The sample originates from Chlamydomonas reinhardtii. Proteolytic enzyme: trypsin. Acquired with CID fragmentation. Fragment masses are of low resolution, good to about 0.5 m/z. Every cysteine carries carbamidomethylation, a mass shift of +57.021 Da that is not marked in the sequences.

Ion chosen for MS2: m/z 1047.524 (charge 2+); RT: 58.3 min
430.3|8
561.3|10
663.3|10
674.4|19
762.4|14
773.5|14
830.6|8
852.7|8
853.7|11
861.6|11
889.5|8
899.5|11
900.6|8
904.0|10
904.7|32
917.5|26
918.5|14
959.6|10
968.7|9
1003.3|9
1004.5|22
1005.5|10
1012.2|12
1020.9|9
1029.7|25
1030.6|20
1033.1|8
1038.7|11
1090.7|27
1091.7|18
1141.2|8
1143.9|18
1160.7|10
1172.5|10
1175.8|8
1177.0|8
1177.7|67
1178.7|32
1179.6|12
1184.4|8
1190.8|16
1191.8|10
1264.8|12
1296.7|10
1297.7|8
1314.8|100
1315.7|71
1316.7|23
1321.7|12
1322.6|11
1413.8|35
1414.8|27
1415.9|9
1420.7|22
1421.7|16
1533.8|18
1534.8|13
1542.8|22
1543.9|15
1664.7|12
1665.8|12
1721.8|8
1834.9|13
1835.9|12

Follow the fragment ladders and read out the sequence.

For the precursor at m/z 1047.524 in charge state 2+, the neutral mass is 2093.033 Da.

y-ion ladder, read starting at the C-terminus, from H2O plus a proton (19.018):
y 430.3: +411.3 = residues not identified by this step
y 561.3: +131.0 = M
y 674.4: +113.1 = L/I
y 773.5: +99.1 = V
y 904.7: +131.2 = M
y 1090.7: +186.0 = W
y 1177.7: +87.0 = S
y 1314.8: +137.1 = H
y 1413.8: +99.0 = V
y 1542.8: +129.0 = E
What remains between the final y ion and the whole peptide (MH+)? 551.2 = residues not identified by this step

b series, read from the N-terminus, starting from a proton (1.007):
b 917.5: +916.5 = residues not identified by this step
b 1004.5: +87.0 = S
b 1321.7: +317.2 = a mass that would fit M + W
b 1420.7: +99.0 = V
b 1533.8: +113.1 = L/I
b 1664.7: +130.9 = M
b 1721.8: +57.1 = G
b 1834.9: +113.1 = L/I
Step from the final b ion to the whole peptide (MH+ - H2O): 241.1 = a mass that would fit K/Q + L/I

From these steps alone: [551.2]EVHSWMVLMGL[241.1]. Read L as L or I.

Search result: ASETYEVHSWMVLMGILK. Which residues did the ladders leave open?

551.2: ASETY, 551.223 by calculation
241.1: LK, 241.179 by calculation
The whole peptide comes to 2093.033 Da, against 2093.033 measured.

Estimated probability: 0.99
Labelled peaks: 430.3 = y4, 561.3 = y5, 663.3 = b6-H2O, 674.4 = y6, 762.4 = b7-H2O, 773.5 = y7, 853.7 = y14++, 861.6 = b15++, 889.5 = a8, 899.5 = b8-H2O, 900.6 = b8-H2O iso1, 904.0 = y15++, 904.7 = y8, 917.5 = b8, 918.5 = b8 iso1, 968.7 = y16++, 1004.5 = b9, 1005.5 = b9 iso1, 1012.2 = y17++, 1038.7 = parent-H2O++, 1090.7 = y9, 1091.7 = y9 iso1, 1160.7 = y10-NH3, 1172.5 = b10-H2O, 1177.7 = y10, 1178.7 = y10 iso1, 1296.7 = y11-H2O, 1314.8 = y11, 1315.7 = y11 iso1, 1321.7 = b11, 1322.6 = b11 iso1, 1413.8 = y12, 1414.8 = y12 iso1, 1420.7 = b12, 1421.7 = b12 iso1, 1533.8 = b13, 1534.8 = b13 iso1, 1542.8 = y13, 1543.9 = y13 iso1, 1664.7 = b14, 1665.8 = b14 iso1, 1721.8 = b15, 1834.9 = b16, 1835.9 = b16 iso1